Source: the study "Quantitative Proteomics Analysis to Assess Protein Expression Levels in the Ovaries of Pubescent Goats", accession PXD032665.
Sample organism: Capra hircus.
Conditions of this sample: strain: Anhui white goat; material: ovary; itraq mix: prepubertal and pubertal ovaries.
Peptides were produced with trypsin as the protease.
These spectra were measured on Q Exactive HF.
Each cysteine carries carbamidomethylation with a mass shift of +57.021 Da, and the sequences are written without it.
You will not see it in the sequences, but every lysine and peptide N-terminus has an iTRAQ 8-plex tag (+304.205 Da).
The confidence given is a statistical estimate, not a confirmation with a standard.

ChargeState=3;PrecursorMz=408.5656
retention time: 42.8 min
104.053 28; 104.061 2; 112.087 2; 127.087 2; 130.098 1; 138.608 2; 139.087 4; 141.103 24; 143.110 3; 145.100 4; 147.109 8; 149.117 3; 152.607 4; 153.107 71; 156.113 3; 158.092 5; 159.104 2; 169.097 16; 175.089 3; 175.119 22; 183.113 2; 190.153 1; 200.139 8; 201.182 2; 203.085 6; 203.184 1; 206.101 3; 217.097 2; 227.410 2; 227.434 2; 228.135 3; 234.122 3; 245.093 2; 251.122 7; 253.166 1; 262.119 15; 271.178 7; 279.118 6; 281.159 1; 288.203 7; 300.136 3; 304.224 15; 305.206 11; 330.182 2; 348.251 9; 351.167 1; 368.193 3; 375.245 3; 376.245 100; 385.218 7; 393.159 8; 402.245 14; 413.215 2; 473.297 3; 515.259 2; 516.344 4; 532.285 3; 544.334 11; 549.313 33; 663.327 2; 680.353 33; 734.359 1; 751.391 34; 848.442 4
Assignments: 175.119 [y1 +R] | 288.203 [y2 +I] | 402.245 [y3 +N] | 549.313 [y4 +F] | 680.353 [y5 +M] | 751.391 [y6 +A] | 848.442 [y7 +P] | 376.245 [b1 +A] | 473.297 [b2 +P] | 544.334 [b3 +A] | 158.092 [y1-NH3] | 271.178 [y2-NH3] | 385.218 [y3-NH3] | 532.285 [y4-NH3] | 663.327 [y5-NH3] | 734.359 [y6-NH3] | 348.251 [a1] | 516.344 [a3] | 141.103 [internal-PA-CO] | 169.097 [internal-PA] | 175.089 [internal-AM-CO] | 200.139 [internal-NI-CO] | 203.085 [internal-AM] | 228.135 [internal-NI] | 234.122 [internal-FN-CO] | 262.119 [internal-FN] | 300.136 [internal-PAM] | 393.159 [internal-MFN] | 104.053 [immonium M] | 112.087 [immonium R-NH3]
Putative peptide: APAMFNIR
Est. probability: 99%
Elemental formula: C48[13C]7H90N15[15N]O13S
Calculated monoisotopic mass: 1222.6799 Da
Error: -4.0 ppm
Bonds covered: 7 of 7
Observed mass: 1222.675 Da